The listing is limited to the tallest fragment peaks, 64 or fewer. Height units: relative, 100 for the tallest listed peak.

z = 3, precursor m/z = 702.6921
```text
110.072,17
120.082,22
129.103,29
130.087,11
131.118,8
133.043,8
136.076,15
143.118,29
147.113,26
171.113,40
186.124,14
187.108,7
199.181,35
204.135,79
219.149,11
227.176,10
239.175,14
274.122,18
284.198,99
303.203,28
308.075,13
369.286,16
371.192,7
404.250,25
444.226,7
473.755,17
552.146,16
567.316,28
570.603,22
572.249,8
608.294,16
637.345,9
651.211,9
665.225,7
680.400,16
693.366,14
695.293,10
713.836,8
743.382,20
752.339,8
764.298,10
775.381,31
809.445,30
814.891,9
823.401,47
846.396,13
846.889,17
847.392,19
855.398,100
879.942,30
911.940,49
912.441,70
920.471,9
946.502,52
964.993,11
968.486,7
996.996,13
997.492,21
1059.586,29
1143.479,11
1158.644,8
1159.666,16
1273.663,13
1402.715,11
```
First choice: LGIIC[Carbamidomethyl]M[Oxidation]EDVIHEIYTVGK
Reliability: 99%
Mods: carbamidomethylation on C5 and oxidation on M6 | Calculated monoisotopic mass: 2105.0537 Da | Intensity explained: 84% | Cleavages seen: 17 of 17 | Taxon: Gallus gallus | Measured neutral mass: 2105.054 Da | Residues whose order the peaks leave open: none
Explained peaks: H immonium = 110.072, y_1-H2O = 129.103, y_1-NH3 = 130.087, C(cam) immonium = 133.043, Y immonium = 136.076, a_2 = 143.118, y_1 = 147.113, b_2 = 171.113, y_2-H2O = 186.124, y_2-NH3 = 187.108, int(II-CO) = 199.181, y_2 = 204.135, int(II) = 227.176, int(IC[Carbamidomethyl]) = 274.122, b_3 = 284.198, y_3 = 303.203, int(C[Carbamidomethyl]M[Oxidation]) = 308.075, y_4 = 404.250, int(GIIC[Carbamidomethyl]) = 444.226, y_8 2+ = 473.755, int(C[Carbamidomethyl]M[Oxidation]ED) = 552.146, y_5 = 567.316, y_15 3+ = 608.294, y_11 2+ = 637.345, y_6 = 680.400, b_12 2+ = 713.836, y_13-CH4SO 2+ = 743.382, y_13 2+ = 775.381, y_7 = 809.445, y_14-CH4SO 2+ = 823.401, y_14-H2O 2+ = 846.396, y_14-NH3 2+ = 846.889, y_14-NH3 2+ isotope = 847.392, y_14 2+ = 855.398, y_15-CH4SO 2+ = 879.942, y_15 2+ = 911.940, y_15 2+ isotope = 912.441, y_8 = 946.502, y_17-CH4SO 2+ = 964.993, y_16 2+ = 968.486, y_17 2+ = 996.996, y_17 2+ isotope = 997.492, y_9 = 1059.586, y_10 = 1158.644, y_12 = 1402.715

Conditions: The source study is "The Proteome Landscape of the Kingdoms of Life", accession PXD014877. The sample: organism: Gallus gallus; fraction: high-pH fraction 7. Proteins were subjected to digestion with trypsin. These are HCD spectra acquired on Q Exactive.